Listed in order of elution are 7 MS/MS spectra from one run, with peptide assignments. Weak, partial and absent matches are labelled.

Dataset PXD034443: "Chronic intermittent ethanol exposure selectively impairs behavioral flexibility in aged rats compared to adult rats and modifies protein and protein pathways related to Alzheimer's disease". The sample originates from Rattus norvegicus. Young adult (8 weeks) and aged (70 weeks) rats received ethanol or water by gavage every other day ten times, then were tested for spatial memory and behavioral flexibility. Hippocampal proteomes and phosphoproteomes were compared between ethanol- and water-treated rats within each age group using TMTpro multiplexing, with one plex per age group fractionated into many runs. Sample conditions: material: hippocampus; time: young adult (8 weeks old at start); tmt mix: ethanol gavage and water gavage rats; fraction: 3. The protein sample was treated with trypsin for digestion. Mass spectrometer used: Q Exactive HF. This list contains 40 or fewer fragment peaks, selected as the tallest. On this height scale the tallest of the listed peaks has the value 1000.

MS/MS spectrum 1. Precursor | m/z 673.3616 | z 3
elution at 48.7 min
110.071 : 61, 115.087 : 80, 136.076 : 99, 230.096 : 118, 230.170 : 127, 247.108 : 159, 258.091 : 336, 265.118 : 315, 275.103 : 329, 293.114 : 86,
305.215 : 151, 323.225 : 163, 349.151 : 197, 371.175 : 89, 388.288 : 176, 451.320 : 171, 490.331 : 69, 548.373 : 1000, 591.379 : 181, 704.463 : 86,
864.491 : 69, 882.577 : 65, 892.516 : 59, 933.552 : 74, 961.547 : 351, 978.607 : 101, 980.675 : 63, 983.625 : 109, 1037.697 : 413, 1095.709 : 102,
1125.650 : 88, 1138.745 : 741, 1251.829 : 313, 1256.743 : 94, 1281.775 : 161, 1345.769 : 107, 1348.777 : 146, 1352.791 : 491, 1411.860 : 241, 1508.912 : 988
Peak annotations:
136.076: imm(Y)
230.096: int(C[Carbamidomethyl]P-CO)
258.091: int(C[Carbamidomethyl]P)
265.118: a2
275.103: b2-H2O
293.114: b2
305.215: whole tag
371.175: int(PC[Carbamidomethyl]I)
451.320: y1
490.331: int(GK[TMTpro])
548.373: y2
591.379: int(TGK[TMTpro])
704.463: int(ITGK[TMTpro])
961.547: int(PC[Carbamidomethyl]ITGK[TMTpro])
980.675: y3
1037.697: y4
1138.745: y5
1251.829: y6
1411.860: y7
1508.912: y8
Rank 1: EYGC[Carbamidomethyl]PC[Carbamidomethyl]ITGK[TMTpro]PK[TMTpro] (0.99)

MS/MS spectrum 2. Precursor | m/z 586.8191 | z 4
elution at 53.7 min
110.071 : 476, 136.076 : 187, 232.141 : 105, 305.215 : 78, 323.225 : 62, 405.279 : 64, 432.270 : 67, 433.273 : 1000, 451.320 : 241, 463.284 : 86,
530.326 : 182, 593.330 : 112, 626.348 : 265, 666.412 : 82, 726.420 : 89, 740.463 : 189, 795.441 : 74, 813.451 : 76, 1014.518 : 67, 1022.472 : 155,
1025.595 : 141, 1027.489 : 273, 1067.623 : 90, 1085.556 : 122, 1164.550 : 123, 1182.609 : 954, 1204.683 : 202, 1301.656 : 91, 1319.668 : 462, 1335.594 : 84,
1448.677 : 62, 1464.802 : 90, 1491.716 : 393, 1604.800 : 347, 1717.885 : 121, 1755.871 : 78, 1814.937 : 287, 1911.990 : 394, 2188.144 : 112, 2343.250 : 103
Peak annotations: none made
Rank 1: not identified

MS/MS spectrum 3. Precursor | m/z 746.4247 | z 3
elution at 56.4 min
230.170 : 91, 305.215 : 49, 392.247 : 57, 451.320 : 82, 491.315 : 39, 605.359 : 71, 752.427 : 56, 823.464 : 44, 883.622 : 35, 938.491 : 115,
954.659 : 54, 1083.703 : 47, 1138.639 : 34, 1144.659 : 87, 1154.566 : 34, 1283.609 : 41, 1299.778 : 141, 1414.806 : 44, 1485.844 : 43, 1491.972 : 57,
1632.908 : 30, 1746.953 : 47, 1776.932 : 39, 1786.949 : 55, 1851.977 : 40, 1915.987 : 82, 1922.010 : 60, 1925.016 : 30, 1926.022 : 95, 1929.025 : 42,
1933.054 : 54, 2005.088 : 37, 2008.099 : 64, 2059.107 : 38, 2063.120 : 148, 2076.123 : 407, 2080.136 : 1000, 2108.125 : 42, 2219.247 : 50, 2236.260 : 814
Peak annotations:
305.215: whole tag
392.247: b1
451.320: y1
491.315: b2
605.359: b3
752.427: b4
823.464: b5
883.622: y2
938.491: b6
954.659: y3
1083.703: y4
1154.566: b8
1283.609: b9
1299.778: y6
1414.806: y7
1485.844: y8
1632.908: y9
1746.953: y10
1786.949: b11
Rank 1: [TMTpro]-SVNFADSEEAK[TMTpro]K[TMTpro] (0.99)

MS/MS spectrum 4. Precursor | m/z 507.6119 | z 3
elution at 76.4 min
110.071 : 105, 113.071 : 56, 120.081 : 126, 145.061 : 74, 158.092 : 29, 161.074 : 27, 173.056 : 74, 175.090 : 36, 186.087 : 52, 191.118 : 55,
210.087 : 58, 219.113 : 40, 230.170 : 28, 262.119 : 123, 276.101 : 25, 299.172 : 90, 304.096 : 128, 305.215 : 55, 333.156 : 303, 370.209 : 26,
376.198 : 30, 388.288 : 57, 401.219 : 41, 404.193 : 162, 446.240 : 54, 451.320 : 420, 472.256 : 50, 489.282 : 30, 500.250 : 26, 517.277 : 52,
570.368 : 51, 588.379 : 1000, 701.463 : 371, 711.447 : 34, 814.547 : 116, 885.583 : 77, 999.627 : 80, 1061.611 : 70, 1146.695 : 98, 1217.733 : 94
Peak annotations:
110.071: imm(H)
120.081: imm(F)
145.061: a2
158.092: int(NA-CO)
173.056: b2
186.087: int(NA)
191.118: int(AF-CO)
219.113: int(AF)
262.119: int(FN)
276.101: a3
299.172: int(NAL)
304.096: b3
305.215: whole tag
333.156: int(AFN)
404.193: int(AFNA)
446.240: int(FNAL)
451.320: y1
570.368: y2-H2O
588.379: y2
701.463: y3
814.547: y4
885.583: y5
999.627: y6
1146.695: y7
1217.733: y8
Rank 1: DGMAFNALIHK[TMTpro] (0.99)

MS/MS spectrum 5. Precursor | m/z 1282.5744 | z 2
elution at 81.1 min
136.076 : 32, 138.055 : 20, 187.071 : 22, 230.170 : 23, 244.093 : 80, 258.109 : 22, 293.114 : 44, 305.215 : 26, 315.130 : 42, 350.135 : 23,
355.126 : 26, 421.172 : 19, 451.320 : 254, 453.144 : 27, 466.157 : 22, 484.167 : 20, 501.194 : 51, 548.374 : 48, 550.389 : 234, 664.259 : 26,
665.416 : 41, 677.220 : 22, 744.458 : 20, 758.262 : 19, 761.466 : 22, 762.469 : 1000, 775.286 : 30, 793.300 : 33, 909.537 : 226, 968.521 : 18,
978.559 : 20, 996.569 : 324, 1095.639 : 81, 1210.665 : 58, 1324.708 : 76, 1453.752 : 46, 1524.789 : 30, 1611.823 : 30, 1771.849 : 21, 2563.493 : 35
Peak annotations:
136.076: imm(Y)
187.071: int(GE)
244.093: b2
258.109: int(AGE)
293.114: int(EY)
305.215: whole tag
315.130: b3
350.135: int(GEY)
355.126: b4-NH3
421.172: int(AGEY)
451.320: y1
453.144: int(YEC[Carbamidomethyl])
484.167: b5-NH3
501.194: b5
550.389: y2
664.259: b6
665.416: y3
744.458: y4-H2O
762.469: y4
775.286: b7-H2O
793.300: b7
909.537: y5
978.559: y6-H2O
996.569: y6
1095.639: y7
1210.665: y8
1324.708: y9
1453.752: y10
1524.789: y11
1611.823: y12
1771.849: y13
Rank 1: DQAGEYEC[Carbamidomethyl]SAENDVSFPDVK[TMTpro] (0.99)

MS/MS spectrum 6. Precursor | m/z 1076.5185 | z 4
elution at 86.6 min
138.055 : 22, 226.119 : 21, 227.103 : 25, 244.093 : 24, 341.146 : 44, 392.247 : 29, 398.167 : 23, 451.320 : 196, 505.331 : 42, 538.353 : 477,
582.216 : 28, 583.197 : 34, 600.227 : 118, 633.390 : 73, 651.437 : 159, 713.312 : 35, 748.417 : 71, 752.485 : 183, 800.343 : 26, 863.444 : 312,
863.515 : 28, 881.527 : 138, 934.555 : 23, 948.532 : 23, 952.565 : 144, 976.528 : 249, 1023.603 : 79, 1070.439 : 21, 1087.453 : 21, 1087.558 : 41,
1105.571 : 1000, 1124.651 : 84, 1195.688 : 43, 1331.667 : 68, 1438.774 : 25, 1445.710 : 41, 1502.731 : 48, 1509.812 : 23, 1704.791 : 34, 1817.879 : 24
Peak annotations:
227.103: int(EP)
244.093: int(QD)
341.146: int(PEN)
392.247: b1
398.167: int(PENG)
451.320: y1
505.331: b2
538.353: y2
600.227: int(PENGSD)
633.390: b3
651.437: y3
748.417: b4
752.485: y4
863.444: b5
863.515: y5-H2O
881.527: y5
934.555: y6-H2O
948.532: a6
952.565: y6
976.528: b6
1023.603: y7
1087.558: b7-H2O
1105.571: b7
1124.651: y8
1195.688: y9
1331.667: b9
1438.774: y11
1445.710: b10
1502.731: b11
1509.812: y12
1704.791: b13
1817.879: b14
Rank 1: [TMTpro]-SLQDDIEPENGSDISSAENEQTEADQATAAETLSK[TMTpro] picked at isotope +1 (0.98)

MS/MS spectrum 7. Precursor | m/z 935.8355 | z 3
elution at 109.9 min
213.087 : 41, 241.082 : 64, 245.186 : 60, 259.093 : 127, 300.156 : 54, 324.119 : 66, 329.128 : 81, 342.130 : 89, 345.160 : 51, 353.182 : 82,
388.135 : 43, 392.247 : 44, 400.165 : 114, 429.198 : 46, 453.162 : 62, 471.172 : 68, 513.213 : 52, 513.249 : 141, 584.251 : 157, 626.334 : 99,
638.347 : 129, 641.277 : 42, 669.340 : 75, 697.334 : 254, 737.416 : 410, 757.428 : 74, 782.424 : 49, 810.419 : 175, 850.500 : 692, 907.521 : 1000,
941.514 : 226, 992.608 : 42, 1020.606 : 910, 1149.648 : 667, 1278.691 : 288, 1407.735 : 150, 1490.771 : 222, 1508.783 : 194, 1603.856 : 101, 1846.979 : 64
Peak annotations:
241.082: int(EE-H2O)
245.186: y2
259.093: int(EE)
300.156: int(GLE)
329.128: int(PAC[Carbamidomethyl])
345.160: int(C[Carbamidomethyl]AL)
353.182: int(PSPA)
388.135: int(EEE)
400.165: int(PAC[Carbamidomethyl]A)
429.198: int(GLEE)
513.213: int(PSPAC[Carbamidomethyl])
513.249: int(PAC[Carbamidomethyl]AL)
584.251: int(PSPAC[Carbamidomethyl]A)
626.334: int(PAC[Carbamidomethyl]ALL)
638.347: b3
737.416: b4
757.428: y7
850.500: b5
907.521: b6
941.514: y9
992.608: a7
1020.606: b7
1149.648: b8
1278.691: b9
1407.735: b10
1490.771: b11-H2O
1508.783: b11
1603.856: b12-H2O
1846.979: b15-H2O
Rank 1: [TMTpro]-FADVLGLEEETLGSVPSPAC[Carbamidomethyl]ALLL (0.99)